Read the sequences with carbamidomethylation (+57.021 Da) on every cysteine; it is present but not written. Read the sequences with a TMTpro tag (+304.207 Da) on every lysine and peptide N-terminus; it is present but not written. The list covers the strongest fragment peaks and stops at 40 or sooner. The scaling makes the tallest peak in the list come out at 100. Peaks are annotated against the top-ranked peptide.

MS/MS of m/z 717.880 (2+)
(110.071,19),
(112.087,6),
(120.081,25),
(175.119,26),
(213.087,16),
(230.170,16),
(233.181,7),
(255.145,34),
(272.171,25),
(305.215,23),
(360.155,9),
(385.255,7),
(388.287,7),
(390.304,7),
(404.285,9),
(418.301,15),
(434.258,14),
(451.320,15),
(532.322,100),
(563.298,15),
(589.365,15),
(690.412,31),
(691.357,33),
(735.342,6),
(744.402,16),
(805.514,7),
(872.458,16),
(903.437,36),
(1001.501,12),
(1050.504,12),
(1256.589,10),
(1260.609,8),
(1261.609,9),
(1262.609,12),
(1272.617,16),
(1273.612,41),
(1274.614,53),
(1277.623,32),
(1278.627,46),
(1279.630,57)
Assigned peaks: 112.087 -> imm. R-NH3, 120.081 -> imm. F, 175.119 -> y1, 213.087 -> int PD, 255.145 -> y2-NH3, 272.171 -> y2, 305.215 -> tag ion, 360.155 -> int PDF, 385.255 -> y3, 434.258 -> b1, 532.322 -> y4, 563.298 -> b2, 691.357 -> b3, 744.402 -> y6, 872.458 -> y7, 903.437 -> b5, 1001.501 -> y8, 1050.504 -> b6
Shortlist:
- EEQPDFLPR, 0.99
Modifications: only the fixed ones
Calculated monoisotopic mass: 1433.7475 Da
Share of listed intensity explained: 49%
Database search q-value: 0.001
Protein match: Midasin (MDN1, Q9NU22)
Position in protein: 3995-4003
Organism: Homo sapiens
Neutral mass: 1433.745 Da

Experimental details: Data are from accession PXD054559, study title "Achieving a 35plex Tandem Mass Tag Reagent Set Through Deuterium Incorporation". Species: Homo sapiens. Sample details: material: cells. The proteins underwent trypsin digestion. Fragmentation was carried out by HCD.